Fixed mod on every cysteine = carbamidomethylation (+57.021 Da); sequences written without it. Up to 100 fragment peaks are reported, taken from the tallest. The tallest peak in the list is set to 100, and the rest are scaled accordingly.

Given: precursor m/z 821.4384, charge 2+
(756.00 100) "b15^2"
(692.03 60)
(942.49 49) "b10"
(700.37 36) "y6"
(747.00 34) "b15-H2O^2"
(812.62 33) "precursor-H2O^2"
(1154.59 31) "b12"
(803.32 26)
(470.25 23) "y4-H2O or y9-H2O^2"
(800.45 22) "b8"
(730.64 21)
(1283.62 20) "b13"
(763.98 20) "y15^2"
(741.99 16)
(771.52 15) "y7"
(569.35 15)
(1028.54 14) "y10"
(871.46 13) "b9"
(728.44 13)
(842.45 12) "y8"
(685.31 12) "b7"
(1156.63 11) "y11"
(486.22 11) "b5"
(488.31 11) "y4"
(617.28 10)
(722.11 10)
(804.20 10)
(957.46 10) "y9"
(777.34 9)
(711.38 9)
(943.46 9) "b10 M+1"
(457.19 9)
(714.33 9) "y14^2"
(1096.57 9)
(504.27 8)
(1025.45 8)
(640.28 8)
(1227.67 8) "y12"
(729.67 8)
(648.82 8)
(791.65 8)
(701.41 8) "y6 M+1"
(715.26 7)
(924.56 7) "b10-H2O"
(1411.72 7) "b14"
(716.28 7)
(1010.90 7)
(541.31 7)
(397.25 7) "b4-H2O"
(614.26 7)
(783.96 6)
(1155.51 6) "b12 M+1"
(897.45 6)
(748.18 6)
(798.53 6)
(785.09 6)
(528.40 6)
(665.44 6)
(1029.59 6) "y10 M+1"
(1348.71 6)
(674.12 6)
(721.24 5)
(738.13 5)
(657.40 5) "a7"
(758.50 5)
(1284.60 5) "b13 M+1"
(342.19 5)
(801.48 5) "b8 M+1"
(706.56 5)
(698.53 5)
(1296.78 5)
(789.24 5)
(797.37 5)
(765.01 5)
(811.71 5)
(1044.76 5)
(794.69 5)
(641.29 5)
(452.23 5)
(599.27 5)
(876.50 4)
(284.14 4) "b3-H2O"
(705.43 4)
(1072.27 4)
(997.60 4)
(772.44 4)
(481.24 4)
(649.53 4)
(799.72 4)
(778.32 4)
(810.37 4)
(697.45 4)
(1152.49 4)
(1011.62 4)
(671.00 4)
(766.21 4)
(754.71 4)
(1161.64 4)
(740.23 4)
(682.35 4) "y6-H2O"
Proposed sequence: DVSLAKADAAPDEKVL
Match probability: 99%
Formula: C71H120N18O26
Monoisotopic mass: 1640.8621 Da
Precursor error: +0.1 ppm
Explained intensity: 53%
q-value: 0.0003
Protein: Polymeric immunoglobulin receptor (PIGR, P01833)
Residues the ladder does not order: S3-L4, P11-D12

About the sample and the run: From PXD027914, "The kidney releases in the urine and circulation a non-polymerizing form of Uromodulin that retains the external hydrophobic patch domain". The sample analysed here came from Homo sapiens. Recorded for this sample: method: Orbitrap Fusion Lumos, chymotrypsin digest, CID. Enzymatic digestion was performed using chymotrypsin. MS2 fragmentation method: CID. Expect fragment mass errors of up to 0.5 m/z.